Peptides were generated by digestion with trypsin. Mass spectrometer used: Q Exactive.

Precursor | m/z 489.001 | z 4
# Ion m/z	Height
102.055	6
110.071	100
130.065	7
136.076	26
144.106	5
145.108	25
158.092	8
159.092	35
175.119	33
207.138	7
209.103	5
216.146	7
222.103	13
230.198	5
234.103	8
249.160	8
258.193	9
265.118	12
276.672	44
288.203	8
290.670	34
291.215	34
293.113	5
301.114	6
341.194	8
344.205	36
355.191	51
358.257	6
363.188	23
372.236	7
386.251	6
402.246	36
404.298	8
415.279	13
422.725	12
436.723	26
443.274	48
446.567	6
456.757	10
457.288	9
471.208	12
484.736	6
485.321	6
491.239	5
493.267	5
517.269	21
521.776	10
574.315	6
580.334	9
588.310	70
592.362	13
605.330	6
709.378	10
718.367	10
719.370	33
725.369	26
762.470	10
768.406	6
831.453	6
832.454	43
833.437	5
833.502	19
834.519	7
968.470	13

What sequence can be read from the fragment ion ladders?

The neutral mass is 1951.975 Da for the 4+ precursor at m/z 489.001.

We read the y series from the C-terminus, starting from water plus a proton (19.018):
y1 175.119: +156.101 = R
y2 288.203: +113.084 = L/I
y3 402.246: +114.043 = N
y4 517.269: +115.023 = D
y5 588.310: +71.041 = A
y6 725.369: +137.059 = H
y8 968.470: +243.101 = a gap (could be D + Q, or E + N, or G + W, in either order)
Between the last y ion and the whole peptide (MH+): 984.51 = a gap, left open

b ions: N-terminus first, starting mass one proton (1.007):
b1 216.146: +215.139 = A with the terminal +144.10
b2 344.205: +128.059 = Q
b3 443.274: +99.069 = V
b4 580.334: +137.060 = H
b5 709.378: +129.044 = E

Given the precursor mass, the b ion at 709.378 and the y ion at 968.470 break bonds that are 276.14 apart: a gap (could be L/I + Y, in either order)

Combined: [iTRAQ4plex]-AQVHE<gap 276.14><gap 243.101>HADNLR. These steps give only the mass of each gap. L stands for leucine or isoleucine, which have the same mass.

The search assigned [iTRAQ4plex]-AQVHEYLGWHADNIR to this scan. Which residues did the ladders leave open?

276.14 Da is YL, whose residues add up to 276.147.
243.101 Da is GW, whose residues add up to 243.101.
Total: 1951.977 Da calculated, 1951.975 Da from the precursor.

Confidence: 0.99
Peak identities: y1+ = 175.12, y2+ = 288.20, y3+ = 402.25, y4+ = 517.27, y5+ = 588.31, y6+ = 725.37, y6++ = 363.19, y8+ = 968.47, y8++ = 484.74, b1+ = 216.15, b2+ = 344.21, b3+ = 443.27, b4+ = 580.33, b4++ = 290.67, b5+ = 709.38, b5++ = 355.19, b6++ = 436.72, b7++ = 493.27, b8++ = 521.78, y1-NH3+ = 158.09, a3+ = 415.28, internal HA = 209.10, internal EY-CO = 265.12, internal EY = 293.11, internal ADN = 301.11, Imm-E = 102.06, Imm-H = 110.07, Imm-Y = 136.08, Imm-W = 159.09, whole tag = 145.11